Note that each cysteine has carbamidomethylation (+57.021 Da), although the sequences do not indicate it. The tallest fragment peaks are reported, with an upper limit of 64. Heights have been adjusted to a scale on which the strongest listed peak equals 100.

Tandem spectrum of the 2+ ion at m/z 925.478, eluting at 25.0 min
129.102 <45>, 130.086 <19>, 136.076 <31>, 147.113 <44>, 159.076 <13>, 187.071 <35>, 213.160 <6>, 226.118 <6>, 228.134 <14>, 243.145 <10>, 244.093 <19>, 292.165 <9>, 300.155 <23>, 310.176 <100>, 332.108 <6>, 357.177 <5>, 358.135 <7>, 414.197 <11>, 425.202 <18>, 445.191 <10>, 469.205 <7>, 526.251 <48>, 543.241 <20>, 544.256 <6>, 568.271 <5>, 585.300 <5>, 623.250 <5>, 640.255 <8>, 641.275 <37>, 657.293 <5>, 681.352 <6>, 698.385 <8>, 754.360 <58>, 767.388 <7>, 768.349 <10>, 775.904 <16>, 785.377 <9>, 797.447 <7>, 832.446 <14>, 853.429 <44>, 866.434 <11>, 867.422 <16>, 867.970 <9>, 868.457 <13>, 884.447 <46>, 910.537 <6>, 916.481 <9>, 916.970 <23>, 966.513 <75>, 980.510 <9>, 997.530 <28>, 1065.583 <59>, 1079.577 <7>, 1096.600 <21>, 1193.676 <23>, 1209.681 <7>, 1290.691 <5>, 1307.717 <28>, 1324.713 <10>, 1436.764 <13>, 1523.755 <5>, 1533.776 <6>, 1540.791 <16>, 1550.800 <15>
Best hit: DALNENKVLVLDTDYK
P(correct): 0.99
Modifications: none
Molecular formula: C81H132N20O29
Monoisotopic mass: 1848.9469 Da
Bonds covered: 15 of 15
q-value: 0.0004
Measured neutral mass: 1848.941 Da
Cleavage: one end was not made by the enzyme
Stretches of unproven order: none
Peaks accounted for:
129.102 <45> <y1-H2O+>, 130.086 <19> <y1-NH3+>, 136.076 <31> <Y immonium>, 147.113 <44> <y1+>, 159.076 <13> <a2+>, 187.071 <35> <b2+>, 213.160 <6> <int. VL>, 226.118 <6> <n/a>, 228.134 <14> <int. LN>, 243.145 <10> <int. NK>, 244.093 <19> <int. NE>, 292.165 <9> <y2-H2O+>, 300.155 <23> <b3+>, 310.176 <100> <y2+>, 332.108 <6> <int. DTD>, 357.177 <5> <int. LNE>, 358.135 <7> <int. NEN>, 414.197 <11> <b4+>, 425.202 <18> <y3+>, 445.191 <10> <int. LDTD>, 469.205 <7> <n/a>, 526.251 <48> <y4+>, 543.241 <20> <b5+>, 544.256 <6> <n/a>, 568.271 <5> <n/a>, 585.300 <5> <n/a>, 623.250 <5> <n/a>, 640.255 <8> <b6-NH3+>, 641.275 <37> <y5+>, 657.293 <5> <n/a>, 681.352 <6> <n/a>, 698.385 <8> <n/a>, 754.360 <58> <y6+>, 767.388 <7> <y13-NH3++>, 768.349 <10> <b7-NH3+>, 775.904 <16> <y13++>, 785.377 <9> <b7+>, 797.447 <7> <n/a>, 832.446 <14> <y14++>, 853.429 <44> <y7+>, 866.434 <11> <b8-H2O+>, 867.422 <16> <b8-NH3+>, 867.970 <9> <y15++>, 868.457 <13> <n/a>, 884.447 <46> <b8+>, 910.537 <6> <n/a>, 916.481 <9> <precursor-H2O++>, 916.970 <23> <precursor-NH3++>, 966.513 <75> <y8+>, 980.510 <9> <b9-NH3+>, 997.530 <28> <b9+>, 1065.583 <59> <y9+>, 1079.577 <7> <b10-NH3+>, 1096.600 <21> <b10+>, 1193.676 <23> <y10+>, 1209.681 <7> <b11+>, 1290.691 <5> <y11-NH3+>, 1307.717 <28> <y11+>, 1324.713 <10> <b12+>, 1436.764 <13> <y12+>, 1523.755 <5> <b14-NH3+>, 1533.776 <6> <y13-NH3+>, 1540.791 <16> <b14+>, 1550.800 <15> <y13+>

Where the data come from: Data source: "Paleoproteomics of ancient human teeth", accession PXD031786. Material from Homo sapiens was analysed. Conditions of this sample: material: ancient tooth. Protease used: trypsin. The mass spectrometer was Orbitrap Exploris 480.